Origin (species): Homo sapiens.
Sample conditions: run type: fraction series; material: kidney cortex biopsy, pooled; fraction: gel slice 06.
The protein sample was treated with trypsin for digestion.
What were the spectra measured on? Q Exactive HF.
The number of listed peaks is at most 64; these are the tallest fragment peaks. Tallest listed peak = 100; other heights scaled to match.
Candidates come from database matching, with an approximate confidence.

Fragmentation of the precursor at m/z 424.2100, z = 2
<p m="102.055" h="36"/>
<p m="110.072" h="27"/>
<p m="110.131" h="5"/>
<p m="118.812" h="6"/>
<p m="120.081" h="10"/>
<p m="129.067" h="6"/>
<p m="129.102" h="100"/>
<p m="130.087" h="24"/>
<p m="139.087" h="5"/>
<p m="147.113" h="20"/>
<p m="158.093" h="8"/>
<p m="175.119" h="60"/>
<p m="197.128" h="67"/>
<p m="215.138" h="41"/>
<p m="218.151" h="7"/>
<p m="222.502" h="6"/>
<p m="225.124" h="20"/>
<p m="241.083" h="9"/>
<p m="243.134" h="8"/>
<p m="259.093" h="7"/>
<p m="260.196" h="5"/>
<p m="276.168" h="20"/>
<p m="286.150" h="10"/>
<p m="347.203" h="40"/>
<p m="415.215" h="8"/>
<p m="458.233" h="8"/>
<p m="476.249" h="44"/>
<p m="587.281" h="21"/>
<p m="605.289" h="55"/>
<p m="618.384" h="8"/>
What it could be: {"ELEEATR": "very strong"}
Bonds covered: 5 of 6
From protein: Protein KIBRA (WWC1, Q8IX03)
Measured neutral mass: 846.405 Da
Interpreted peaks: 175.12 -> y1, 605.29 -> y5, 476.25 -> y4, 215.14 -> a2, 347.20 -> y3, 102.06 -> a1, 587.28 -> y5-H2O, 276.17 -> y2, 225.12 -> b2-H2O, 241.08 -> int(EE-H2O), 158.09 -> y1-NH3, 458.23 -> y4-H2O, 243.13 -> b2, 259.09 -> int(EE)